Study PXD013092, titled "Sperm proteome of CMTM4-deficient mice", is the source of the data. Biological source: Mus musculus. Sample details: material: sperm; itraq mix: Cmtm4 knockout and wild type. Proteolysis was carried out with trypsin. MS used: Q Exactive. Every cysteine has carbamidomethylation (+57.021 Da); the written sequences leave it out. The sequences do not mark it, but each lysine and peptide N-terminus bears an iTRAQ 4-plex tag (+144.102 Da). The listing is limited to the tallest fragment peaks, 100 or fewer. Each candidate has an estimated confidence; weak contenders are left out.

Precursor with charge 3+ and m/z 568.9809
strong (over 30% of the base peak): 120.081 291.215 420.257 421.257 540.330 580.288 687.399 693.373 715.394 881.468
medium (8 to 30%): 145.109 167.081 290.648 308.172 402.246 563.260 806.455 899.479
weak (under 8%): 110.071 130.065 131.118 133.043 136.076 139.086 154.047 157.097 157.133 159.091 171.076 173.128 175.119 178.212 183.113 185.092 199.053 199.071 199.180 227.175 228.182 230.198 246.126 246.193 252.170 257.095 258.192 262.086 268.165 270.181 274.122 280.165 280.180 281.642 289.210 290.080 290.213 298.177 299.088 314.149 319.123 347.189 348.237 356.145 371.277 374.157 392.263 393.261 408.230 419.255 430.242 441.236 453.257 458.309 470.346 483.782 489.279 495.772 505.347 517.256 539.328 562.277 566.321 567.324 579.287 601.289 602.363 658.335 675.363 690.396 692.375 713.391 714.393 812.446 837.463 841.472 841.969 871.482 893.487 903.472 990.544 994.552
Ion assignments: 291.22 is y1, 420.26 is y2, 580.29 is y3, 290.65 is y3^2, 693.37 is y4, 347.19 is y4^2, 806.46 is y5, 893.49 is y6, 990.54 is y7, 495.77 is y7^2, 308.17 is b1, 421.26 is b2, 715.39 is b4, 812.45 is b5, 899.48 is b6, 402.25 is y2-H2O, 562.28 is y3-H2O, 563.26 is y3-NH3, 281.64 is y3-H2O^2, 675.36 is y4-H2O, 881.47 is b6-H2O, 994.55 is b7-H2O, 280.18 is a1, 393.26 is a2, 540.33 is a3, 687.40 is a4, 871.48 is a6, 157.10 is internal PS-CO, 167.08 is internal PS-H2O, 185.09 is internal PS, 199.18 is internal IL-CO, 227.18 is internal IL, 246.13 is internal LC-CO, 262.09 is internal CE-CO, 274.12 is internal LC, 280.17 is internal PSI-H2O, 290.08 is internal CE, 298.18 is internal PSI, 408.23 is internal LFF, 120.08 is immonium F, 133.04 is immonium C(cam), 136.08 is immonium Y, 145.11 is cleaved tag
Likeliest peptide: YLFFPSILCEK (0.99)
Modified residues: only the fixed ones; Chemical formula: C77[13C]6H125N15[15N]2O19S; Theoretical neutral mass: 1703.9200 Da; Error: +0.5 ppm; Bonds covered: 9 of 10; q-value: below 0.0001; Protein: Group 10 secretory phospholipase A2 (Pla2g10, Q9QXX3); Residues: 135-145; Species: Mus musculus; Order taken from the database: none